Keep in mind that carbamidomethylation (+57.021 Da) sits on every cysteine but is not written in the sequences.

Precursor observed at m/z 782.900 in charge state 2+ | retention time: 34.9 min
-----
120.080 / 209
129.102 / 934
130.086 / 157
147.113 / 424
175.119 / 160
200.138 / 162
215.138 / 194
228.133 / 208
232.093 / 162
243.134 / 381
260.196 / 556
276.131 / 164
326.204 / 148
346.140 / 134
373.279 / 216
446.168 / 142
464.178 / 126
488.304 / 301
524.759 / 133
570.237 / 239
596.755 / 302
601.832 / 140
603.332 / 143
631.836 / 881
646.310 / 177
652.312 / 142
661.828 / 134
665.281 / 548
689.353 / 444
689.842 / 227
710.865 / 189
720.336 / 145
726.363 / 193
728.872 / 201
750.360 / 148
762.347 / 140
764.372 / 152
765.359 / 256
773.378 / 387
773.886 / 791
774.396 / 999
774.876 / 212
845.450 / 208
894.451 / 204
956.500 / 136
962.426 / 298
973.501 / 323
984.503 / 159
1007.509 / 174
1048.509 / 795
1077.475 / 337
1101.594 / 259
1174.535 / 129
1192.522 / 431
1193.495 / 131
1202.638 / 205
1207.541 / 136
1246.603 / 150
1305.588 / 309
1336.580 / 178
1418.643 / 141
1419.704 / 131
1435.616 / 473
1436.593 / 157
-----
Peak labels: 147.113 = y1 +K, 260.196 = y2 +L, 373.279 = y3 +I, 488.304 = y4 +D, 603.332 = y5 +D, 845.450 = y7 +EL, 973.501 = y8 +Q, 1101.594 = y9 +K, 1202.638 = y10 +T, 601.832 = y10²⁺, 710.865 = y12²⁺ +SM, 232.093 = b3 +SGS, 464.178 = b5 +MT, 720.336 = b7 +KQ, 1077.475 = b10 +ELD, 1192.522 = b11 +D, 596.755 = b11²⁺, 1305.588 = b12 +I, 129.102 = y1-H2O, 130.086 = y1-NH3, 956.500 = y8-NH3, 446.168 = b5-H2O, 773.886 = precursor-H2O²⁺, 774.396 = precursor-NH3²⁺
Likeliest peptide: SGSMTKQELDDILK (very high)
Molecular formula: C65H113N17O25S
Theoretical neutral mass: 1563.7814 Da
Bonds covered: 11 of 13
Measured neutral mass: 1563.785 Da
Stretches of unproven order: S1-G2, E8-L9

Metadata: Sample conditions: run type: standard. Fragmentation was done with HCD. Material: synthetic peptides.